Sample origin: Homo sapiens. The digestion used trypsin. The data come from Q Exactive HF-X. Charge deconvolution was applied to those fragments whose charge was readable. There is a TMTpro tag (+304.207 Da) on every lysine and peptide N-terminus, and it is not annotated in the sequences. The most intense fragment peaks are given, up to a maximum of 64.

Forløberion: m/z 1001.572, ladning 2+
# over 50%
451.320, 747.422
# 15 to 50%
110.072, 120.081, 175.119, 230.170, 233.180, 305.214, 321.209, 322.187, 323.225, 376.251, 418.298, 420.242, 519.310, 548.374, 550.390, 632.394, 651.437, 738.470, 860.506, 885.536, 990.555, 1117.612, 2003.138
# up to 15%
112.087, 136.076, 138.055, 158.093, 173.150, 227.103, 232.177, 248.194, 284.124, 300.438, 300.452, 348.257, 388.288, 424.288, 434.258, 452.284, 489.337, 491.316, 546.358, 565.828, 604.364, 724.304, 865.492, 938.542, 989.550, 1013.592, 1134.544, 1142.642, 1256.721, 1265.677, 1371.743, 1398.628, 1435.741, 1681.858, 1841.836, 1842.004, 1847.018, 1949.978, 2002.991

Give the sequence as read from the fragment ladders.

Precursor record: m/z 1001.572 | charge 2+ | neutral mass 2001.129 Da.

y series, C-terminal residue first, counted from water plus a proton (19.018):
y1 451.320: +432.302 = K(+304.21)
y2 550.390: +99.070 = V
y3 651.437: +101.047 = T
y4 738.470: +87.033 = S
y5 885.536: +147.066 = F
y6 1013.592: +128.056 = Q
y7 1142.642: +129.050 = E
The last y ion falls 859.49 short of MH+, which corresponds to residues left unassigned

b ladder as read from the N-terminus, with a proton (1.007) as the base:
b1 420.242: +419.235 = D with the terminal +304.21
b2 519.310: +99.068 = V
b3 632.394: +113.084 = L/I
b4 747.422: +115.028 = D
b5 860.506: +113.084 = L/I
b6 989.550: +129.044 = E
b7 1117.612: +128.062 = Q

The spectrum is assigned to DVLDIEQFSTVK, calculated mass 2001.128 Da. The masses do not tell L from I, so that choice is not read from the ladders.

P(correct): 99%
What each peak is: immonium F = 120.081, cleaved tag = 305.214, b1 = 420.242, y1 = 451.320, a2 = 491.316, b2 = 519.310, y2 = 550.390, b3 = 632.394, y3 = 651.437, y4 = 738.470, b4 = 747.422, b5 = 860.506, y5 = 885.536, b6 = 989.550, y6 = 1013.592, b7 = 1117.612, y7 = 1142.642, b10-NH3 = 1435.741